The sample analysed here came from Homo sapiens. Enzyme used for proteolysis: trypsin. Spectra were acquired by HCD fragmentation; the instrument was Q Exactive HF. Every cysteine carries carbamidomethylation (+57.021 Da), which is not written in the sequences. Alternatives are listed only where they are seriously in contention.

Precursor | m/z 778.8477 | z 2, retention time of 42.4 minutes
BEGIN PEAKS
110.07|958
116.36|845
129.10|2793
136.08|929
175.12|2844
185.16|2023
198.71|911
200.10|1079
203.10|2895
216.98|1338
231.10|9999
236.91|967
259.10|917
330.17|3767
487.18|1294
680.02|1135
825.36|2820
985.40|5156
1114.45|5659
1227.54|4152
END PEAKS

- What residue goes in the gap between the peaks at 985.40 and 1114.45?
  The distance between the peaks is 129.05, which fits the residue mass of glutamate (E), 129.04.

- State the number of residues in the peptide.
  13 amino acid residues.

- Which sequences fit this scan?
  TEVIECGNYCGVR
How sure: 99%

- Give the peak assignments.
  imm. Y at 136.08 | y(1) at 175.12 | a(2) at 203.10 | b(2) at 231.10 | b(3) at 330.17 | y(7) at 825.36 | y(8) at 985.40 | y(9) at 1114.45 | y(10) at 1227.54